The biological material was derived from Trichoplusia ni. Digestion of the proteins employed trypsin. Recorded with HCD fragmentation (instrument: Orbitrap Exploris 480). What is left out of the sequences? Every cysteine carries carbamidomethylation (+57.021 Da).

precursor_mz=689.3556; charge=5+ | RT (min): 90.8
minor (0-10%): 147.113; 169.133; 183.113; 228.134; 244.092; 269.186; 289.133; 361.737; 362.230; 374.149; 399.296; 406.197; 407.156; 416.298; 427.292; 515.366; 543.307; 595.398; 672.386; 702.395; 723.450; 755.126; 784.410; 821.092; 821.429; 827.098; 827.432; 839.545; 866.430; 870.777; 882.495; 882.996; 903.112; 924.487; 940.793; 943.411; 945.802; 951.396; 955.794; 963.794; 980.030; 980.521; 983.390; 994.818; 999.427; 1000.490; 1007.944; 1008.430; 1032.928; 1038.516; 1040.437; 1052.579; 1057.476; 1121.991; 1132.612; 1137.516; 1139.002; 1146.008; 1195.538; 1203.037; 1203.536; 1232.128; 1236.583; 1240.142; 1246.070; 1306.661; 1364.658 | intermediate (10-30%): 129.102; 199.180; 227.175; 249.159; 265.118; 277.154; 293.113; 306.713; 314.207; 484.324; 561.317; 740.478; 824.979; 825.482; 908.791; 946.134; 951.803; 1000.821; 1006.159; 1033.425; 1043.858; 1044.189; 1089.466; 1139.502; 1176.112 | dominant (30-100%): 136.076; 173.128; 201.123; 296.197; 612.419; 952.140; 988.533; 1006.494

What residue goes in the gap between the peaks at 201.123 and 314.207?
The interval measures 113.084 and matches leucine or isoleucine (L/I), residue mass 113.084.

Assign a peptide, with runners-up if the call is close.
ISILYENMQSCKPDDYYRDVIVQPVIRK
Match probability: 0.99

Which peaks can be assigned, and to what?
y1-H2O (129.102), Y immonium (136.076), y1 (147.113), a2 (173.128), b2-H2O (183.113), int IL-CO (199.180), b2 (201.123), int IL (227.175), int VQ (228.134), int EN (244.092), int LY-CO (249.159), int YE-CO (265.118), int LY (277.154), int CK (289.133), int YE (293.113), b3-H2O (296.197), y5++ (306.713), b3 (314.207), y6-NH3++ (362.230), int NMQ (374.149), a4 (399.296), int LYE (406.197), int YEN (407.156), y3 (416.298), b4 (427.292), y4 (515.366), y5-NH3 (595.398), y5 (612.419), y6-NH3 (723.450), y6 (740.478), y19+++ (784.410), y13++ (824.979), y13++ isotope (825.482), y20+++ (827.098), y20+++ isotope (827.432), y7 (839.545), y21+++ (870.777), y14++ (882.495), y14++ isotope (882.996), y22+++ (908.791), y23+++ (951.803), y23+++ isotope (952.140), y16++ (988.533), y24+++ (1006.159), y24+++ isotope (1006.494), y25+++ (1043.858), y25+++ isotope (1044.189), y17++ (1052.579), y19++ (1176.112), y20++ (1240.142), b20++ (1246.070)

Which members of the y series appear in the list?
y1, y3, y4, y5, y6, y7, y13, y14, y16, y17, y19, y20, y21, y22, y23, y24 and y25.